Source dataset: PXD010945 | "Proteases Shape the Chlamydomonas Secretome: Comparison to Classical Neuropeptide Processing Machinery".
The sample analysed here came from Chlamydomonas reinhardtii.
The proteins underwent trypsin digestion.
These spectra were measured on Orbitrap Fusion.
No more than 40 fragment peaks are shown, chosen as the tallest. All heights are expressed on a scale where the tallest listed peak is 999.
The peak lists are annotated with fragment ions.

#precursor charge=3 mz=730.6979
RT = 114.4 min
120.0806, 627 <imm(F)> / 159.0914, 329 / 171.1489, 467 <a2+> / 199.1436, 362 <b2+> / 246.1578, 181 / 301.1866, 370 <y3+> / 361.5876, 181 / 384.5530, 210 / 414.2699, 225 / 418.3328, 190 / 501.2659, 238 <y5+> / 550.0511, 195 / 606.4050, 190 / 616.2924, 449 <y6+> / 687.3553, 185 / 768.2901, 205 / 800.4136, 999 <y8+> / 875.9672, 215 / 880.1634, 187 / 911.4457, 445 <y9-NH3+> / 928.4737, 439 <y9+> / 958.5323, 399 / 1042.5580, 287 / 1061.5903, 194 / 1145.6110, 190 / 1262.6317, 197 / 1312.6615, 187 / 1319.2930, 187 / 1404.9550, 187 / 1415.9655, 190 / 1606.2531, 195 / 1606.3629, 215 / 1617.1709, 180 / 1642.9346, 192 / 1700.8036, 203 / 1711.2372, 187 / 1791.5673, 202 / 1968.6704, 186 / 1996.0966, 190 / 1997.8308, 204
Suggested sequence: VVSIDTEEEFLQALDEAGPK [90%]
Mass error: -1.0 ppm | Explained intensity: 40% | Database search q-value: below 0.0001 | Organism: Chlamydomonas reinhardtii | Precursor neutral mass: 2189.072 Da | Order not fixed by the main ion series: S3-L11, A13-L14, E16-A17, G18-K20